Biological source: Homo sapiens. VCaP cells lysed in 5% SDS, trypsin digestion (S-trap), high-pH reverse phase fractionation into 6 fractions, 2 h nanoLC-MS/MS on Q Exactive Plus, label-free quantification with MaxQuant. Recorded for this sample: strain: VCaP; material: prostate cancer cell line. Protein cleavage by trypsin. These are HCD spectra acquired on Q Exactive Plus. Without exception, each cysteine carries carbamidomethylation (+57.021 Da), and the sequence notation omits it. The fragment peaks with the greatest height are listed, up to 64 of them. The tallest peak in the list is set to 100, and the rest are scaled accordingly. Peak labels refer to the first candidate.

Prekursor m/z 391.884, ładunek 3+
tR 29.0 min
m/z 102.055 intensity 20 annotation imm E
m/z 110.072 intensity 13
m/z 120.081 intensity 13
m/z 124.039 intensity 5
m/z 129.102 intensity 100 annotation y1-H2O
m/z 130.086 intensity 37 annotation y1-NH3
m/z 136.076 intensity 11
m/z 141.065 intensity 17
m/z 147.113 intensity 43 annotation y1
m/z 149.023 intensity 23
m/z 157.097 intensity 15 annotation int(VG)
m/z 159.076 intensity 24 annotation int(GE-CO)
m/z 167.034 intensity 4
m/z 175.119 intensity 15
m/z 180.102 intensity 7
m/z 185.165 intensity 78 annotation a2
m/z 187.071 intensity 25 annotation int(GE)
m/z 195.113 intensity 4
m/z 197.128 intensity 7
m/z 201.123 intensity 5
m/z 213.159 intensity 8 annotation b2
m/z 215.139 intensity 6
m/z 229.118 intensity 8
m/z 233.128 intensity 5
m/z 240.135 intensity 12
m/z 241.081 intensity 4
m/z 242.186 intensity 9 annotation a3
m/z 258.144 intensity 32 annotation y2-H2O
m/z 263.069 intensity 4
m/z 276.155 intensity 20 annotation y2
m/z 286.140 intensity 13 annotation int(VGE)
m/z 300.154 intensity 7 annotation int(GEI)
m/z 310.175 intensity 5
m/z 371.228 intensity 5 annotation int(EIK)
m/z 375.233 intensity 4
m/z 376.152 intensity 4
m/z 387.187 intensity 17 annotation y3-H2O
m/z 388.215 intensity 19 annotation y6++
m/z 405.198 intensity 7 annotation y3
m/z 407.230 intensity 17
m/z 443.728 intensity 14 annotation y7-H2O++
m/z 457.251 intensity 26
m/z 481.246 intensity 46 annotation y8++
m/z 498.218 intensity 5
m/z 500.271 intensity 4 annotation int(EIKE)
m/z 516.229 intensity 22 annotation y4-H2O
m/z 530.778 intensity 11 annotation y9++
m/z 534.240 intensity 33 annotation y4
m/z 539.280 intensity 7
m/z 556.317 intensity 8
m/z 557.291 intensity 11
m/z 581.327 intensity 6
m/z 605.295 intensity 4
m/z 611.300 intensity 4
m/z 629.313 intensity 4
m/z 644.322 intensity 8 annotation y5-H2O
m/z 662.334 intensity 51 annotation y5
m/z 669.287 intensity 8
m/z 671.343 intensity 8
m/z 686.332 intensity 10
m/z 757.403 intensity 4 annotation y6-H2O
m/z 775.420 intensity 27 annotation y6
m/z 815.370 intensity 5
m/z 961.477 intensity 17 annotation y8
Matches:
  LVGEIKEEEK (confidence 0.99)
Molecular formula: C51H88N12O19
Calculated monoisotopic mass: 1172.6289 Da
Matched intensity: 71%
Bond coverage: 8 of 9
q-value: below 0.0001
Source protein: Protein SGT1 homolog (SUGT1, Q9Y2Z0)
Location: 290-299
Species: Homo sapiens
Observed mass: 1172.630 Da
Residues the ladder does not order: G3-E4